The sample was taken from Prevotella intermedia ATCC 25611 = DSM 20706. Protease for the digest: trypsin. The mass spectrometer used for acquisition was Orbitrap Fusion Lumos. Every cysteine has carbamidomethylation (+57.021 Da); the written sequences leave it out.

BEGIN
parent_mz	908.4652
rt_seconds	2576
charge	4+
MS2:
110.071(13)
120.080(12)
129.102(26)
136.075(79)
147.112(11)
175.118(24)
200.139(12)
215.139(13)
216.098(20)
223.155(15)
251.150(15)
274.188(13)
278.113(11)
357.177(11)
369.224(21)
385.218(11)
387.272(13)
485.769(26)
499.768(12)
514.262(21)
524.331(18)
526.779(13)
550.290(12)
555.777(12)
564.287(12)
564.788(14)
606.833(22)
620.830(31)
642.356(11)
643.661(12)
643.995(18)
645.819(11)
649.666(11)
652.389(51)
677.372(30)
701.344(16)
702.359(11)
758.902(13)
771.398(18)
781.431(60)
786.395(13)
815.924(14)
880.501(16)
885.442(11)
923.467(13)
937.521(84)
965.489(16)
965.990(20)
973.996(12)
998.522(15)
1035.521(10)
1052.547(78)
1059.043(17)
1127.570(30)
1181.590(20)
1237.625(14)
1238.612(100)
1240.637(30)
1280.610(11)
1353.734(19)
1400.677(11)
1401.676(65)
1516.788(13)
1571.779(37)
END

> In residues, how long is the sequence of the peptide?
32 residues.

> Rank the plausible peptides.
RVEEKENIEILYNTNTLGLYGEN[+0.9840]GVEGAHLVR (confidence 0.99)

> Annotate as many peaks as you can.
110.071 [imm. H]; 120.080 [b2-NH3(2+)]; 136.075 [imm. Y]; 175.118 [y1]; 215.139 [int. TL]; 216.098 [int. NT]; 223.155 [int. HL-CO]; 251.150 [int. HL]; 274.188 [y2]; 278.113 [int. YN]; 357.177 [int. ENI]; 385.218 [b3]; 387.272 [y3]; 499.768 [b8(2+)]; 514.262 [b4]; 524.331 [y4]; 526.779 [y10(2+)]; 555.777 [b9-NH3(2+)]; 564.287 [b9(2+)]; 564.788 [b9(2+) iso1]; 620.830 [b10(2+)]; 642.356 [b5]; 649.666 [b16(3+)]; 652.389 [y6]; 677.372 [b11(2+)]; 701.344 [y13(2+)]; 758.902 [b12(2+)]; 771.398 [b6]; 781.431 [y7]; 786.395 [y15(2+)]; 815.924 [b13(2+)]; 880.501 [y8]; 885.442 [b7]; 923.467 [b15(2+)]; 937.521 [y9]; 965.489 [b16-NH3(2+)]; 965.990 [b16-NH3(2+) iso1]; 973.996 [b16(2+)]; 998.522 [b8]; 1035.521 [y10-NH3]; 1052.547 [y10]; 1059.043 [b18(2+)]; 1127.570 [b9]; 1181.590 [y11]; 1238.612 [y12]; 1353.734 [b11]; 1401.676 [y13]; 1516.788 [b12]; 1571.779 [y15]

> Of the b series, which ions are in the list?
b3, b4, b5, b6, b7, b8, b9, b10, b11, b12, b13, b15, b16 and b18.

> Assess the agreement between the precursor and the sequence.
m/z (calc) = 908.4654; error = -0.2 ppm.

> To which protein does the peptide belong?
Thioredoxin reductase (trxB, A0A0T7AQ09), residues 188 to 219.